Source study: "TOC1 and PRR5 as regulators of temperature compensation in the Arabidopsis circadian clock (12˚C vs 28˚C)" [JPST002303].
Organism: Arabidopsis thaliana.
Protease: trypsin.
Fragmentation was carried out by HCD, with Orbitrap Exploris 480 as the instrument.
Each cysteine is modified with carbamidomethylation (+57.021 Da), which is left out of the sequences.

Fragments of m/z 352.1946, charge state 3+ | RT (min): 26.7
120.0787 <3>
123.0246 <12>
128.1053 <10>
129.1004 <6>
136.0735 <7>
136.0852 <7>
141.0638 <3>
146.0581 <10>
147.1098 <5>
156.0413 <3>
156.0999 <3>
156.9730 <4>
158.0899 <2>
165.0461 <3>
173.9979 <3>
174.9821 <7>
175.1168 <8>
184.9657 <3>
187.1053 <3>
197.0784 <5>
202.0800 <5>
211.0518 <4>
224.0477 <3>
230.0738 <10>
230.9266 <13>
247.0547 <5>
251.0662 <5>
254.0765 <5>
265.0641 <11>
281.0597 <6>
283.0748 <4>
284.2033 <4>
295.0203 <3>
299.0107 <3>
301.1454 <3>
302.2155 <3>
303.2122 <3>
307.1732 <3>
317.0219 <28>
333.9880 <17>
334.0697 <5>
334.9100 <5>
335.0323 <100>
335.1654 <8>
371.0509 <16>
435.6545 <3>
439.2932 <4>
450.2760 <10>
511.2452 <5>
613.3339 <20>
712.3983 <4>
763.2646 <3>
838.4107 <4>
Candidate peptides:
#1 INDVYFKR [very likely, 90%]
Modified residues: none | Elemental formula: C49H75N13O13 | Explained intensity: 14% | Bond coverage: 5 of 7 | Precursor neutral mass: 1053.562 Da | Residues the ladder does not order: I1-D3
Peak assignments:
120.0787 <3> "imm. F"
123.0246 <12> "?"
128.1053 <10> "?"
129.1004 <6> "?"
136.0735 <7> "imm. Y"
136.0852 <7> "?"
141.0638 <3> "?"
146.0581 <10> "?"
147.1098 <5> "?"
156.0413 <3> "?"
156.0999 <3> "?"
156.9730 <4> "?"
158.0899 <2> "y1-NH3+"
165.0461 <3> "?"
173.9979 <3> "?"
174.9821 <7> "?"
175.1168 <8> "y1+"
184.9657 <3> "?"
187.1053 <3> "?"
197.0784 <5> "?"
202.0800 <5> "?"
211.0518 <4> "?"
224.0477 <3> "?"
230.0738 <10> "?"
230.9266 <13> "?"
247.0547 <5> "?"
251.0662 <5> "?"
254.0765 <5> "?"
265.0641 <11> "?"
281.0597 <6> "?"
283.0748 <4> "?"
284.2033 <4> "?"
295.0203 <3> "?"
299.0107 <3> "?"
301.1454 <3> "?"
302.2155 <3> "?"
303.2122 <3> "y2+"
307.1732 <3> "y4++"
317.0219 <28> "?"
333.9880 <17> "?"
334.0697 <5> "?"
334.9100 <5> "?"
335.0323 <100> "?"
335.1654 <8> "?"
371.0509 <16> "?"
435.6545 <3> "?"
439.2932 <4> "?"
450.2760 <10> "y3+"
511.2452 <5> "?"
613.3339 <20> "y4+"
712.3983 <4> "y5+"
763.2646 <3> "?"
838.4107 <4> "?"